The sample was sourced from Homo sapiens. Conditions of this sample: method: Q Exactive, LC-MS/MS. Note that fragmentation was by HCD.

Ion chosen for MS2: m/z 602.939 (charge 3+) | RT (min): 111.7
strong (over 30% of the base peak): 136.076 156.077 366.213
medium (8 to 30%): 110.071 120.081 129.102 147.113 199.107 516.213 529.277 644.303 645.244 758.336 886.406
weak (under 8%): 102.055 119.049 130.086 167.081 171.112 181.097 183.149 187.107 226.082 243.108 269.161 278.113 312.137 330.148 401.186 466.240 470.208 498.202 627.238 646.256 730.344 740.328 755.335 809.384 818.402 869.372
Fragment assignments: y(1) = 156.077, y(2) = 269.161, y(3) = 366.213, y(4) = 529.277, y(5) = 644.303, y(7) = 886.406, b(2) = 199.107, b(3) = 330.148, b(4) = 401.186, b(5) = 516.213, b(7) = 758.336, y(6)-NH3 = 755.335, y(7)-NH3 = 869.372, b(2)-H2O = 181.097, b(3)-H2O = 312.137, b(5)-H2O = 498.202, b(6)-H2O = 627.238, b(7)-H2O = 740.328, a(2) = 171.112, a(7) = 730.344, internal-NQ = 243.108, internal-YN = 278.113, immonium E = 102.055, immonium H = 110.071, immonium Y = 136.076
Top candidate: PTMADELYNQDYPIH
P(correct): 99%
Modifications: none
Bond coverage: 11 of 14
Protein match: Glycine amidinotransferase, mitochondrial (GATM, P50440)
Protein's organism: Homo sapiens
Precursor neutral mass: 1805.795 Da
Residues the ladder does not order: P1-T2, E6-L7, N9-Q10